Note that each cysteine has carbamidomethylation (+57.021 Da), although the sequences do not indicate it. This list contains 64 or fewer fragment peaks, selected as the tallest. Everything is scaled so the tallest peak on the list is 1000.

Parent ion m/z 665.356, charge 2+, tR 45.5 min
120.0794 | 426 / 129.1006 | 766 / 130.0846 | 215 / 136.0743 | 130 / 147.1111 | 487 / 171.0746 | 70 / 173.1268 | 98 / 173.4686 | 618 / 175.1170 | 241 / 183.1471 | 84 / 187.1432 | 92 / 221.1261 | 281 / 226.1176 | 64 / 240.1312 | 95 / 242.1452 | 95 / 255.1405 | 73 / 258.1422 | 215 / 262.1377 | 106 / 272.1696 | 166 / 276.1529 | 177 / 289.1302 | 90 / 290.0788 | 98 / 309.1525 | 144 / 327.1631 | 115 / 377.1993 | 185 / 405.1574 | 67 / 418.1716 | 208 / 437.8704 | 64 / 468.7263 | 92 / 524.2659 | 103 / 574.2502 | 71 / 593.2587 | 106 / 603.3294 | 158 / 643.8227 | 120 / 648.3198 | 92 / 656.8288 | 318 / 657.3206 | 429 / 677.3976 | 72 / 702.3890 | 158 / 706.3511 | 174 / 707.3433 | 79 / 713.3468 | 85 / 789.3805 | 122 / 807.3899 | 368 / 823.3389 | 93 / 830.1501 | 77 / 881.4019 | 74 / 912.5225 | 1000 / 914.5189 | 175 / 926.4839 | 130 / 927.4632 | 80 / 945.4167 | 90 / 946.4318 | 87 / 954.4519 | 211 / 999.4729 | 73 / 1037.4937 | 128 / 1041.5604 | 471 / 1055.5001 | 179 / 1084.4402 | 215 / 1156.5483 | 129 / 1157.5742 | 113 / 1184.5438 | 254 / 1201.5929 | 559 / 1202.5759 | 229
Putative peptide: KCEPIVMTVPR [very strong, 99%]
Elemental formula: C57H100N16O16S2; Calculated mass: 1328.6945 Da; Matched intensity: 27%; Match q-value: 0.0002; Order not fixed by the main ion series: P4-I5, V6-V9
Interpreted peaks: 175.12 is y1; 255.14 is y2-NH3; 272.17 is y2; 289.13 is b2; 418.17 is b3; 656.83 is prec-NH3 2+; 702.39 is y6; 912.52 is y8; 1041.56 is y9; 1201.59 is y10
Further peaks fit a co-eluting peptide: RSEYGLTFTEK (2+, m/z 665.84): 147.11 is y1; 276.15 is y2; 377.20 is y3; 524.27 is y4; 593.26 is b5; 807.39 is b7; 954.45 is b8; 1055.50 is b9; 1184.54 is b10

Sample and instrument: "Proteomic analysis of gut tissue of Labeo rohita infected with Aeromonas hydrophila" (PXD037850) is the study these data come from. Species of origin: Labeo rohita. Recorded for this sample: material: intestine tissue; treatment: vehicle (PBS injection); time: 48 hours post infection. Peptides were generated by digestion with trypsin. For these measurements the instrument was Orbitrap Fusion and fragmentation was done by HCD.